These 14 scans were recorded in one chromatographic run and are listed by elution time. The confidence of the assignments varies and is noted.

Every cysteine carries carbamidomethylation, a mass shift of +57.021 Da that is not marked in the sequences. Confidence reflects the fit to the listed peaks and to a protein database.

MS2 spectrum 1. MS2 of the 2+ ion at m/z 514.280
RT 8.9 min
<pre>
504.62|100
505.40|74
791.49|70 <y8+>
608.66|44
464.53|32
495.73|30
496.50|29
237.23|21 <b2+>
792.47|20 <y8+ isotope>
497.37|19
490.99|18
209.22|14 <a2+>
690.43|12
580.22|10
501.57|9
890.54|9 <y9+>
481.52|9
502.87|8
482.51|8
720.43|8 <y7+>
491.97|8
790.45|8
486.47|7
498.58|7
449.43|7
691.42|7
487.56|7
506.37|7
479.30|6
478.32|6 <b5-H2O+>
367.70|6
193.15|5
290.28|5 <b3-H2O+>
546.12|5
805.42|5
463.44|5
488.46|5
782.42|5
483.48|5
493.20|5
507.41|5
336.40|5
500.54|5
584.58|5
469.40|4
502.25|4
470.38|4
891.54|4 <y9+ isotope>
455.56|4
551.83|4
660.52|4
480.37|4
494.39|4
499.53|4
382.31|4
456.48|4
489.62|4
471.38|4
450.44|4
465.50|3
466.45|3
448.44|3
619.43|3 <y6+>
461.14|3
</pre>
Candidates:
1. HVATSLSQGK, very strong, 98%
PTMs: none
Protein match: Tripartite motif-containing protein 56 (CGI_10027034, K1QI86)
Neutral mass: 1026.545 Da

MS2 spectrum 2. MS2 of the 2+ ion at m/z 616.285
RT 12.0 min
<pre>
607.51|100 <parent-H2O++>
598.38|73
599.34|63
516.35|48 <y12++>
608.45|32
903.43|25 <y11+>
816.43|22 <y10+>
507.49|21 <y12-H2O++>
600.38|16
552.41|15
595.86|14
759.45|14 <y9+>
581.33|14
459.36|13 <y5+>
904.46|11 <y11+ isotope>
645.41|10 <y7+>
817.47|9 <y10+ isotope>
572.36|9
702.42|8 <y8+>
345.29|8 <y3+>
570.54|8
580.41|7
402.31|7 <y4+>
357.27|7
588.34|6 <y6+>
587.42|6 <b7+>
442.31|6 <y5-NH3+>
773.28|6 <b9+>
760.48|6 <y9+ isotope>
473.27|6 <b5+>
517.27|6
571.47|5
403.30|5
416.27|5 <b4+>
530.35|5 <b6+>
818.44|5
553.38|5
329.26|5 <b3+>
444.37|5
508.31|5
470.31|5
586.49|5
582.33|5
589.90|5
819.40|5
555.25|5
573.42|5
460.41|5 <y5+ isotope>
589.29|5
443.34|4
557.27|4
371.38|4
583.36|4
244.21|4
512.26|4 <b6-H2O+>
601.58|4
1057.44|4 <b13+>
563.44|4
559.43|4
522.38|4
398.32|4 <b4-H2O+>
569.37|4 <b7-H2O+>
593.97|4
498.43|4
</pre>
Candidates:
1. AEQSGGGGEGGGLR, very strong, 99%
PTMs: none
Neutral mass: 1230.555 Da

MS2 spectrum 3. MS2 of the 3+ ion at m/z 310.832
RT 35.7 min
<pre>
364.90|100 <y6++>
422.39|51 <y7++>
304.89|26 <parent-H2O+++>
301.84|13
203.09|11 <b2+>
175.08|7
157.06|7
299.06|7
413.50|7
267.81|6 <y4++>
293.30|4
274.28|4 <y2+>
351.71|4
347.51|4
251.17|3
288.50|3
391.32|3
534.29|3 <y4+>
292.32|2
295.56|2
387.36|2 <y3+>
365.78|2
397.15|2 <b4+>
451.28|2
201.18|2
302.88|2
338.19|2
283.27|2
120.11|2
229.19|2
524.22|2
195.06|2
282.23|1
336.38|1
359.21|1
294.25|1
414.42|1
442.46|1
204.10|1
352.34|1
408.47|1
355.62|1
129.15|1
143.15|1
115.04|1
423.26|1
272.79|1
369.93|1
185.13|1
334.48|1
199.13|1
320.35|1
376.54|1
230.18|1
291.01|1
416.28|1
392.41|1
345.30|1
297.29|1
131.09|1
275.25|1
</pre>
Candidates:
1. SDGHFLVR, very strong, 99%
PTMs: none
Neutral mass: 929.474 Da

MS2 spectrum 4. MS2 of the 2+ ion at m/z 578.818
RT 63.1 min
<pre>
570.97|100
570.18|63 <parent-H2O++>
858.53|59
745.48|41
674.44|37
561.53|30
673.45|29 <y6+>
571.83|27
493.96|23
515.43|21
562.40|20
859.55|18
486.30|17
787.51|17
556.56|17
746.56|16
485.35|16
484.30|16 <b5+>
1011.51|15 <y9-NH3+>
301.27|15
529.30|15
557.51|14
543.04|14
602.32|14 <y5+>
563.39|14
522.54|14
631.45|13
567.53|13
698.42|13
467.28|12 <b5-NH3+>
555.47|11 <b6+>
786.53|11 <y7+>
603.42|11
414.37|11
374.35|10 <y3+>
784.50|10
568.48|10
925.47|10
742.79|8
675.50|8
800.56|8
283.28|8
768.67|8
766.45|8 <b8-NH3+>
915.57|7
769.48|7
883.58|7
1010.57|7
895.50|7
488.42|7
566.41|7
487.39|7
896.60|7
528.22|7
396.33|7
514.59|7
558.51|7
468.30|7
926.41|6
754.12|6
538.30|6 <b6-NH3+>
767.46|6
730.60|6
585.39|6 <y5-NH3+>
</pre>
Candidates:
1. GANQLADIVQK, very strong, 99%
PTMs: none
Neutral mass: 1155.621 Da

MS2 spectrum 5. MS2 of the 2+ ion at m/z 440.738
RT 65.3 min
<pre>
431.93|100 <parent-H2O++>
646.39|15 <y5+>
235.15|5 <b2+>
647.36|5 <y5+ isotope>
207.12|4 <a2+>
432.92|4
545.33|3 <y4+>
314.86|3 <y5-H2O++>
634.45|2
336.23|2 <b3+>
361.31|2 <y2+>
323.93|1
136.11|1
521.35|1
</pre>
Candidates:
1. YATIAWR, very strong, 99%
PTMs: none
Protein match: Uncharacterized protein (A0A8W8KNR0)
Neutral mass: 879.461 Da

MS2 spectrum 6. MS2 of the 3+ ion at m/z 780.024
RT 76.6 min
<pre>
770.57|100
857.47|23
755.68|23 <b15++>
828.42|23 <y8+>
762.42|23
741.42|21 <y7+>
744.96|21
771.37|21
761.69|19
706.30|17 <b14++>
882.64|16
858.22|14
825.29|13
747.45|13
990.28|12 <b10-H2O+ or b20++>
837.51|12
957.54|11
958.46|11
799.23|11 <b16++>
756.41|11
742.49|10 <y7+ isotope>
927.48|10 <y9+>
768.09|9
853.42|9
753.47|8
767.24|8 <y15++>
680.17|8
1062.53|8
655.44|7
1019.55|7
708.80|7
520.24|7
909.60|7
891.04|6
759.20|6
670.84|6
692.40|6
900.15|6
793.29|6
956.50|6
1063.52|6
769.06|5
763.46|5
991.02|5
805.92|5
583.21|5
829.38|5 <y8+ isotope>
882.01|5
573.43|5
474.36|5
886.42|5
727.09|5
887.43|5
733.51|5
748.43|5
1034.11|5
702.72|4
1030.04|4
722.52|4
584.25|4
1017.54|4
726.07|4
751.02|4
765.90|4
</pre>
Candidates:
1. NYSTGPGETTSNMAVSPDGLSPR, weak, 60%
2. another sequence or form, weak, 40%
Neutral mass: 2337.050 Da

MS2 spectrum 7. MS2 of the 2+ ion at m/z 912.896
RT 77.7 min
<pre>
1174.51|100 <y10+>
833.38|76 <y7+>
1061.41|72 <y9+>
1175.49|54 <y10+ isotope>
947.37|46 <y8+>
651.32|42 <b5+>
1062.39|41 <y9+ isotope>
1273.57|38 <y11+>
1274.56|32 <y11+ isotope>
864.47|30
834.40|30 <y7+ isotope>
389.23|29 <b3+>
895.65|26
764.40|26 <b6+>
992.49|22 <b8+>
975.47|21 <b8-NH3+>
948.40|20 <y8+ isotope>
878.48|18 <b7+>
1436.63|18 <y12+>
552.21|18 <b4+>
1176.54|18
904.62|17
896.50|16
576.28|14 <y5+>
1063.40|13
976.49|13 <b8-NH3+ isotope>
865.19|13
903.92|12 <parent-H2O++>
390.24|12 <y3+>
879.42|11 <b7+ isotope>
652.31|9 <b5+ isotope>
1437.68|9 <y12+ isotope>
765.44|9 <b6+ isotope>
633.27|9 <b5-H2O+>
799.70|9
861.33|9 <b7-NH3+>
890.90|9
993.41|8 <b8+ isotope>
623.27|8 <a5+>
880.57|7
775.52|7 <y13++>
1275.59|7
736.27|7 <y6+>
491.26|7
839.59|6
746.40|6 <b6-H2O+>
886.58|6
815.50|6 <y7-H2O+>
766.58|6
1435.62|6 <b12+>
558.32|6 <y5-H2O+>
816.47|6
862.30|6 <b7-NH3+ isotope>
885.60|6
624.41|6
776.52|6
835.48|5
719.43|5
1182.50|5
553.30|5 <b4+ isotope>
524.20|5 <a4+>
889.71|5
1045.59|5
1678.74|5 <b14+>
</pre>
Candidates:
1. CDLYVINNPCGENEK, very strong, 99%
PTMs: only the fixed ones
Protein match: Fibrillin-1 (A0A8W8NHU5)
Neutral mass: 1823.777 Da

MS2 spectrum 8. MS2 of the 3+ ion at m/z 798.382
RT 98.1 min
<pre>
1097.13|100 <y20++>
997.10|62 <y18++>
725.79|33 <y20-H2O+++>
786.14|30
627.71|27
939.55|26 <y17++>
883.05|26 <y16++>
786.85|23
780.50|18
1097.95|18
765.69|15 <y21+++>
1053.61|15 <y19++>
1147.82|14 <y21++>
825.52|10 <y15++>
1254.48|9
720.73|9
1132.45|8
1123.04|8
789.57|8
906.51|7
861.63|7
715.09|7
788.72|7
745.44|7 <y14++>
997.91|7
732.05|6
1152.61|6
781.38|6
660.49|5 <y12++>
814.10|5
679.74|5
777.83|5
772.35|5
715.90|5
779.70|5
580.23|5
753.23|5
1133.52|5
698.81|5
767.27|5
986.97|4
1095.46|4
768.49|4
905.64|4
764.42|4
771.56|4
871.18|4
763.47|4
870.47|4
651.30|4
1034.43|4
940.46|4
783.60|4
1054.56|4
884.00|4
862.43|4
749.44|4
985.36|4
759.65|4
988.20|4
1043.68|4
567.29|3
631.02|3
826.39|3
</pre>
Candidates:
1. VTSLDLDCAVLDCEDGVAANKK, strong, 90%
PTMs: only the fixed ones
Neutral mass: 2392.124 Da

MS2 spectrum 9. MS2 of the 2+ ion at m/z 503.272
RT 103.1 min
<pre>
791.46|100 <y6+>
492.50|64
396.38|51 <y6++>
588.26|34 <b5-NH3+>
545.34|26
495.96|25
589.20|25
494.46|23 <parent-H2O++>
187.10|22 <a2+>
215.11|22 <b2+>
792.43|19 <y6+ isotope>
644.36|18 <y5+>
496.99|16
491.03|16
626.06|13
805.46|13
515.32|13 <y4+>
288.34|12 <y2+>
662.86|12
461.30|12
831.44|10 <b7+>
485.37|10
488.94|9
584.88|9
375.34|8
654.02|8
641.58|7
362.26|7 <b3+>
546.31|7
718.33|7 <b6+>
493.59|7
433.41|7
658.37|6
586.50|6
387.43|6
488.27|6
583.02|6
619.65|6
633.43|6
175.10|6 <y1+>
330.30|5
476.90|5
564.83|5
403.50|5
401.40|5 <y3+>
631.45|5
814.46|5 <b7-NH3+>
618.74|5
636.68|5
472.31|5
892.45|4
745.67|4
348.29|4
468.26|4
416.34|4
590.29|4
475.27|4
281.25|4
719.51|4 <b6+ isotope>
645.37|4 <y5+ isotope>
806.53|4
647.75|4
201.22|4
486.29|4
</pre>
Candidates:
1. DVFENIIR, very strong, 99%
PTMs: none
Protein match: DnaJ homolog subfamily C member 10 (A0A8W8L9F9)
Neutral mass: 1004.529 Da

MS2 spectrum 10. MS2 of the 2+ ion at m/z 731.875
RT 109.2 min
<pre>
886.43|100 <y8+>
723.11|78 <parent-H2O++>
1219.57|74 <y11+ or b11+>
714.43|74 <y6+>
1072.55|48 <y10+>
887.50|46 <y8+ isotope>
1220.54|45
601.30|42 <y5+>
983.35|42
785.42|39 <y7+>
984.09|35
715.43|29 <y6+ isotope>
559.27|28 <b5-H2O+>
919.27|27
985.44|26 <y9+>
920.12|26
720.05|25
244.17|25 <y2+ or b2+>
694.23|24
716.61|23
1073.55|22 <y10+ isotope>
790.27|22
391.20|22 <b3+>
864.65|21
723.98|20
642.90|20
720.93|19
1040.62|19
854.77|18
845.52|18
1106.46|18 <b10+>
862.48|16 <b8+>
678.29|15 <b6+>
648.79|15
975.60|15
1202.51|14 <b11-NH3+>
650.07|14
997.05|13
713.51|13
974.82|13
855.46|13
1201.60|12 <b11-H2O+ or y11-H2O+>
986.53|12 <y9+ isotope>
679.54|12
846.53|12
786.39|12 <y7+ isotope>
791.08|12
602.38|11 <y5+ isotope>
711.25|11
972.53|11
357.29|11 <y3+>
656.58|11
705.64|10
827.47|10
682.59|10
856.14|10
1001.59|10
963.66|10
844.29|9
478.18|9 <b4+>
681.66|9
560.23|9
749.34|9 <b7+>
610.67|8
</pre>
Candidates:
1. NEFSVTALDELPK, very strong, 99%
PTMs: none
Protein match: Solute carrier family 35 member F6 (A0A8W8I3N9)
Neutral mass: 1461.735 Da

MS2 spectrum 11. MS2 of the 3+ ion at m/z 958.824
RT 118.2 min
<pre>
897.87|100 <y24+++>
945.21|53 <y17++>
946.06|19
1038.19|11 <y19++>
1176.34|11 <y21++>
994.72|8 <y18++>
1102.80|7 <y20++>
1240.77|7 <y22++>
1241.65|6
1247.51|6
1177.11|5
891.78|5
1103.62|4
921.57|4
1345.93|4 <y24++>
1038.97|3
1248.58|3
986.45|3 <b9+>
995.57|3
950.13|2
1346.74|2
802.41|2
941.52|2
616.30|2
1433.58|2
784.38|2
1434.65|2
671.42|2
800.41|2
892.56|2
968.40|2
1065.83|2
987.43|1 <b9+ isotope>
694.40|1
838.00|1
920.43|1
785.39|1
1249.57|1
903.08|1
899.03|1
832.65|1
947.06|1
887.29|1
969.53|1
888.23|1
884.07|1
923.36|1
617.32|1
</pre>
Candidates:
1. LAPIEFESVPENIQSGVTIETEDTKK, strong, 90%
PTMs: none
Protein match: Putative transferase C1orf69-like protein, mitochondrial (CGI_10006313, K1PFC2)
Neutral mass: 2873.450 Da

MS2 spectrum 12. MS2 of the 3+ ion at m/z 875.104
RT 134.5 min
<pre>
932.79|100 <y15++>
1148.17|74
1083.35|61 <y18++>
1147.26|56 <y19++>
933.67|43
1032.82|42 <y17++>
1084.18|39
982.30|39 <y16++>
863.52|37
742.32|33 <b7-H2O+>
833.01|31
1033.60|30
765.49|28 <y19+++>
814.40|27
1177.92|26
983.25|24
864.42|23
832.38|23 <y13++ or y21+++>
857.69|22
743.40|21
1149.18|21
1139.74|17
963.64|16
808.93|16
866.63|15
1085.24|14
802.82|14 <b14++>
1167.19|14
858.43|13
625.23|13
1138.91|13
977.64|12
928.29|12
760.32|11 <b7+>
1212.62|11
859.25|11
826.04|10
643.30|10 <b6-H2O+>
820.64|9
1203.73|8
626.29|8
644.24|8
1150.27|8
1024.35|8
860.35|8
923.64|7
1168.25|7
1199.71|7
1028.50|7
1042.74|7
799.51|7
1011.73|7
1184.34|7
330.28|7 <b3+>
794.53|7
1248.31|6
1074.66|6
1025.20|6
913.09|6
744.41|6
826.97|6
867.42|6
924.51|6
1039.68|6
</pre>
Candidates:
1. [+42.0106]-SAEETTVISQEEEEKLKELFNK, strong, 90%
PTMs: acetylation on the N-terminus
Protein match: Calcium-binding mitochondrial carrier protein SCaMC-2 (CGI_10017741, K1QR48)
Neutral mass: 2622.290 Da

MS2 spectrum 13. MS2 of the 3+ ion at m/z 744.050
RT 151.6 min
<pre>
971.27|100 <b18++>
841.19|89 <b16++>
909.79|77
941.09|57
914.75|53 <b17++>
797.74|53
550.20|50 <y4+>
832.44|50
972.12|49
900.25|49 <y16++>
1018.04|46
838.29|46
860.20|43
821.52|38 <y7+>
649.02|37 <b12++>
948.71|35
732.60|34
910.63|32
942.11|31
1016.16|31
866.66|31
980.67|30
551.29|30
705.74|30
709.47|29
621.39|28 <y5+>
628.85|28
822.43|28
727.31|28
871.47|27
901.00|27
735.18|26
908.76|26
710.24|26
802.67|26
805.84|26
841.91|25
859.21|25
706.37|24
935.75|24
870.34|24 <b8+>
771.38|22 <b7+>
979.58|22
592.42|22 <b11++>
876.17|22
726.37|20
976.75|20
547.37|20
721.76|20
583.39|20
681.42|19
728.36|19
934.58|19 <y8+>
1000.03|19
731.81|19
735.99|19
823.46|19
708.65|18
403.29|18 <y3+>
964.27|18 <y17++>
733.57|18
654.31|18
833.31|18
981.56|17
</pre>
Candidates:
1. SSEQPELVNQALLAEAFLDR, strong, 90%
PTMs: none
Neutral mass: 2229.128 Da

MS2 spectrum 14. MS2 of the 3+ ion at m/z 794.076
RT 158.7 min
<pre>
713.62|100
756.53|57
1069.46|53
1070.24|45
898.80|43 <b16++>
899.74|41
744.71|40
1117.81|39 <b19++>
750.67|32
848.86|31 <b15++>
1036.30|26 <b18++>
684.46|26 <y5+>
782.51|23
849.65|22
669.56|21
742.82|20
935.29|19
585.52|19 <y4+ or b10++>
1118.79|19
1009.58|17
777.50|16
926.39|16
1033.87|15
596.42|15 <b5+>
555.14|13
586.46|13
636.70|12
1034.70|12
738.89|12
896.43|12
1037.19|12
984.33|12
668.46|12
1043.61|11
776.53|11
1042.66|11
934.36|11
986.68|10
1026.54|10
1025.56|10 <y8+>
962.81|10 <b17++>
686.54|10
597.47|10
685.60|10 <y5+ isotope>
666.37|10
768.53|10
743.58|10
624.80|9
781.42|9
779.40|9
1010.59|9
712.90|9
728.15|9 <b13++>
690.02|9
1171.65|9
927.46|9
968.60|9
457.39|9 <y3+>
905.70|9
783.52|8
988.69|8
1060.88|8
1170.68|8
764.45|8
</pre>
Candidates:
1. YGFVEPLTFDSVVELVQFYK, strong, 90%
PTMs: none
Neutral mass: 2379.206 Da

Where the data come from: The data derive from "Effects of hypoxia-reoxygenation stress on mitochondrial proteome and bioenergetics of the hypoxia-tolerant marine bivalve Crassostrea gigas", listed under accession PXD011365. The specimen is from Magallana gigas. The sample: material: gill mitochondria; extract: phosphoprotein-enriched mitochondrial proteins. Digestion: trypsin. Precursor fragmentation: CID. Fragment masses are of low resolution, good to about 0.5 m/z.